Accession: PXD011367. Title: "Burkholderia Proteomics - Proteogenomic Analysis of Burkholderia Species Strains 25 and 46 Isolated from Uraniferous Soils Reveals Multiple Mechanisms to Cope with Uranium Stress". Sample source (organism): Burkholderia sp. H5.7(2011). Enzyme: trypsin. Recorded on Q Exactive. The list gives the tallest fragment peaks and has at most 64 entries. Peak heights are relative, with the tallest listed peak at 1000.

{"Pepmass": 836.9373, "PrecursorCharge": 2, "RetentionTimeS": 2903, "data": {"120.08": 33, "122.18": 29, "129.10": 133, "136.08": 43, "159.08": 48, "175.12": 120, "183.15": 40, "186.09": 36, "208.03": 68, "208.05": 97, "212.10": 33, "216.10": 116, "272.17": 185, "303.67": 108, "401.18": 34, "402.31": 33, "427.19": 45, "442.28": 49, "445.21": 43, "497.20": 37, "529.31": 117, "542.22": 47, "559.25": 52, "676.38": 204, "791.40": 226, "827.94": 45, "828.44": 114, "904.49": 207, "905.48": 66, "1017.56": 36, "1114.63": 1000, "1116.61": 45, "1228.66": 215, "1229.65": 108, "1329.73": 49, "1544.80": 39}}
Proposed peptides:
1. ASANTNPLLDFSGLPR, 0.99
Formula: C73H117N21O24
Mass error: +1.2 ppm
Share of listed intensity explained: 75%
Backbone bonds with an ion: 12 of 15
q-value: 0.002
Observed mass: 1671.860 Da
Residues whose order the peaks leave open: A1-S2, A3-N4, G13-L14
Fragment matches: 120.08 = imm. F | 159.08 = b2 | 175.12 = y1 | 186.09 = internal-AN | 212.10 = b3-H2O | 216.10 = internal-NT | 272.17 = y2 | 401.18 = internal-ANTN | 427.19 = b5-H2O | 442.28 = y4 | 445.21 = b5 | 529.31 = y5 | 542.22 = b6-NH3 | 559.25 = b6 | 676.38 = y6 | 791.40 = y7 | 827.94 = precursor-H2O^2 | 904.49 = y8 | 1017.56 = y9 | 1114.63 = y10 | 1228.66 = y11 | 1329.73 = y12